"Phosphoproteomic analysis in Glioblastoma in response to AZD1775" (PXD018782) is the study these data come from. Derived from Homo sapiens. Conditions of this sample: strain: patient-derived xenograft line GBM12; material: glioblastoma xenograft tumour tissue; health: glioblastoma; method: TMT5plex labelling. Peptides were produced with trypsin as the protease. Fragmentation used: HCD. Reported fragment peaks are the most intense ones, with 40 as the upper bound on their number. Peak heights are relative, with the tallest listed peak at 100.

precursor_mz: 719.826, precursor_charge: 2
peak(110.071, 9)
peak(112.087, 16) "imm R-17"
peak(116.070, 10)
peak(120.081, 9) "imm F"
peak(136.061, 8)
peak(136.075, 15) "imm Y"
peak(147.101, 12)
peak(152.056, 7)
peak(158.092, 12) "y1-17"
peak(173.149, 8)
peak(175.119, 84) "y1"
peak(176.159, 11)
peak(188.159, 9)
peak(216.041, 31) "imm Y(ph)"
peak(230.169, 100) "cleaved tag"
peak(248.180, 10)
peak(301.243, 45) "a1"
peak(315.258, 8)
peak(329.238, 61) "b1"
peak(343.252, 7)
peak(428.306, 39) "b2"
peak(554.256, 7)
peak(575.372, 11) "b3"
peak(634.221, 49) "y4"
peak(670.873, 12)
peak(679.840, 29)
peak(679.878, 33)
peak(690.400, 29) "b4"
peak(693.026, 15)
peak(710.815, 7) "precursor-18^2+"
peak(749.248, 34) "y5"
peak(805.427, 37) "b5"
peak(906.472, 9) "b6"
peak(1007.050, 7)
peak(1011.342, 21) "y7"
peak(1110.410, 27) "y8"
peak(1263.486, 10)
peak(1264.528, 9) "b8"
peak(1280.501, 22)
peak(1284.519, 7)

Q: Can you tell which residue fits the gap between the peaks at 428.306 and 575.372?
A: With a residue mass of 147.068, phenylalanine (F) matches the gap of 147.066.

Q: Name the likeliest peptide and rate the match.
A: [+229.1629]-VVFDDTY[+79.9663]DR
Match confidence: almost certain